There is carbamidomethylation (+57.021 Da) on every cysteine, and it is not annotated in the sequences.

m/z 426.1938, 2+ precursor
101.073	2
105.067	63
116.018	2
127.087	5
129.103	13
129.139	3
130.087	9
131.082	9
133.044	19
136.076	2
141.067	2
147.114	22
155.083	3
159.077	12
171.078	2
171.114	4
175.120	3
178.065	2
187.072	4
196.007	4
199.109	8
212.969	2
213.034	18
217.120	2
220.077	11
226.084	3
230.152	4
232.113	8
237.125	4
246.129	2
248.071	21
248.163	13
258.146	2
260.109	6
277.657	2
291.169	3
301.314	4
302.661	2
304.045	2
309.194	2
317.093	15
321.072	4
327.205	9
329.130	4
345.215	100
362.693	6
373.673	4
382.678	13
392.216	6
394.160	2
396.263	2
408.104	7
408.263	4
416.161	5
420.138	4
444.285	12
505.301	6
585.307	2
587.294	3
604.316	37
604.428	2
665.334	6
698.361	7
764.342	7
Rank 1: SCCVPTK (prob. 99%)
Formula: C33H58N10O12S2; Theoretical neutral mass: 850.3677 Da; Precursor error: +6.3 ppm; Matched intensity: 60%; Bond coverage: 6 of 6; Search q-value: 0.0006; Precursor neutral mass: 850.373 Da; Stretches of unproven order: none
Annotated peaks:
y1: 147.114
y2: 248.163
y3: 345.215
y4: 444.285
y5: 604.316
y5 2+: 302.661
y6: 764.342
y6 2+: 382.678
b2: 248.071
b3: 408.104
y1-H2O: 129.103
y1-NH3: 130.087
y2-H2O: 230.152
y3-H2O: 327.205
y5-NH3: 587.294
y6-H2O 2+: 373.673
a2: 220.077
PT-CO internal: 171.114
PT internal: 199.109
CV-CO internal: 232.113
CV internal: 260.109
CC internal: 321.072
CCV internal: 420.138
immonium C(cam): 133.044
Further peaks fit a co-eluting peptide: DACLTGSK, charge 2, m/z 426.20; its peaks: b2 187.072, y3 291.169, y4 392.216, y5 505.301, y6 665.334

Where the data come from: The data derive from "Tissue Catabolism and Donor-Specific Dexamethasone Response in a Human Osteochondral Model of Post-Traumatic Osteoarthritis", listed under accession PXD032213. Sample organism: Homo sapiens. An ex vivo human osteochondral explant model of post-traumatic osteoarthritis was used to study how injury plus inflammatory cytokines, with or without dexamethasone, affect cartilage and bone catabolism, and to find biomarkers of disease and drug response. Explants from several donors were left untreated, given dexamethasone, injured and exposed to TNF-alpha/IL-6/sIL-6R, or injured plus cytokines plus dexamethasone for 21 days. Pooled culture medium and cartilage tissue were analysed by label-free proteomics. The proteins had been digested by trypsin. Instrument used: Q Exactive HF-X. Fragmentation used: HCD.